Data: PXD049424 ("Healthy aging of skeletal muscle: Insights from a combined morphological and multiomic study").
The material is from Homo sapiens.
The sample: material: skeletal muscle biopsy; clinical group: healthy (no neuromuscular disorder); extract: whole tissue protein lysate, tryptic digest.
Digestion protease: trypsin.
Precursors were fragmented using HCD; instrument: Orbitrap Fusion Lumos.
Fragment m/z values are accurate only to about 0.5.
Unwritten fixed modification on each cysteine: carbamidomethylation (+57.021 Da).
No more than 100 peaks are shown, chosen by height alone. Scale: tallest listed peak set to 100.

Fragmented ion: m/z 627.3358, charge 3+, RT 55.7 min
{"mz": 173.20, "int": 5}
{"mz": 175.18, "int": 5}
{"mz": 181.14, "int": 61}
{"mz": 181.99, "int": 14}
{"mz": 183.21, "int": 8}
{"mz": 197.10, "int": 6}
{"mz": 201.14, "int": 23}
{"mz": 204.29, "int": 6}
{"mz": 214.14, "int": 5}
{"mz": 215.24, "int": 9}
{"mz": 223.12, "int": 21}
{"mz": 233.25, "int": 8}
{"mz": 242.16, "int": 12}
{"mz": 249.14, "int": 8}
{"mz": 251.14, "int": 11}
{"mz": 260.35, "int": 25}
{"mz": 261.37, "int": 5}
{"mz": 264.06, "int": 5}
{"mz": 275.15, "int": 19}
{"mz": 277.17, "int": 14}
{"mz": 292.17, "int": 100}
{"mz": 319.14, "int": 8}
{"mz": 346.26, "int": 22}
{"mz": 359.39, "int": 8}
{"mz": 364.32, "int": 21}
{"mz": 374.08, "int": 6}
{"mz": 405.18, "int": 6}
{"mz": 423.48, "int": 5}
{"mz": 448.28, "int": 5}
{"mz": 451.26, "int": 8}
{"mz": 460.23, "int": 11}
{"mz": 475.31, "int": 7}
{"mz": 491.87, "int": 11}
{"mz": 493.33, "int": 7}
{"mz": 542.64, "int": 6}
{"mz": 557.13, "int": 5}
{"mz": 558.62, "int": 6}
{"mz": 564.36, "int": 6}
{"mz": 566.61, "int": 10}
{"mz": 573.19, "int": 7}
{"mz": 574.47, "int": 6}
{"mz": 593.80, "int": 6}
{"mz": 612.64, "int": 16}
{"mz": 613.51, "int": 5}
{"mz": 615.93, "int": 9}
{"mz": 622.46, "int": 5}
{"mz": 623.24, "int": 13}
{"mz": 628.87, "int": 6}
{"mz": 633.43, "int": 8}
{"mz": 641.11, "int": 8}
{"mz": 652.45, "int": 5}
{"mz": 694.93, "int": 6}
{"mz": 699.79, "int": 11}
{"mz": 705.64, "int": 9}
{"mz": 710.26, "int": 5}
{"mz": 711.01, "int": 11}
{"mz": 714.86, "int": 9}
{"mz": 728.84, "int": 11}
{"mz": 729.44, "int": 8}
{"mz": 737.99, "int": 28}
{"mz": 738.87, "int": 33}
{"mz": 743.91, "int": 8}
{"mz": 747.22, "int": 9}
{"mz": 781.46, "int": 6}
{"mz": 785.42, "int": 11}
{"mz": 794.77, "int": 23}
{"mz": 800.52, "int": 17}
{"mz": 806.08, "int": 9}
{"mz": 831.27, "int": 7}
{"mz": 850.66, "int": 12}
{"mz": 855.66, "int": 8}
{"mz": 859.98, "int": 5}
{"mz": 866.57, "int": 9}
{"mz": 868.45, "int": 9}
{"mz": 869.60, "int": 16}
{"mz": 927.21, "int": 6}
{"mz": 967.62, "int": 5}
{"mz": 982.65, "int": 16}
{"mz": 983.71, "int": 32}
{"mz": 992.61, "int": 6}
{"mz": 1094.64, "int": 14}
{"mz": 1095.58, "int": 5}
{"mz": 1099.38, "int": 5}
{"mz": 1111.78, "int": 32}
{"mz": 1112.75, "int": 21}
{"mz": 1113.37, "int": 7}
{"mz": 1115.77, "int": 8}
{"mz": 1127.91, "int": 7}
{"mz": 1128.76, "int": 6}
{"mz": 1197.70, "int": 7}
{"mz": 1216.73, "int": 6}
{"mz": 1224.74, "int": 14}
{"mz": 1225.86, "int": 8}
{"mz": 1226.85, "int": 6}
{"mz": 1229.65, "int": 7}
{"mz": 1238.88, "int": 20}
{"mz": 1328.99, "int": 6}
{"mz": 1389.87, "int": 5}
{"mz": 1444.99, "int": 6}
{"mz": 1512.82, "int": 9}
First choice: YQISYLEN[Deamidated]SAHLTVLK [55%]; YQISYLENSAHLTVLK via the M+1 peak [30%]
Deamidation and a 13C precursor both add about 1 Da.
Protein match: Titin (TTN, Q8WZ42)
Protein positions: 9126-9141
Organism: Homo sapiens
Precursor neutral mass: 1878.986 Da
Fragment annotation, taking the likeliest candidate:
292.17,b2
738.87,y13 2+
983.71,y9
260.35,y2
275.15,b2-NH3
869.60,a7
460.23,y4
711.01,b12 2+
868.45,y8
359.39,y3
475.31,b4-NH3
694.93,y12 2+
557.13,y10 2+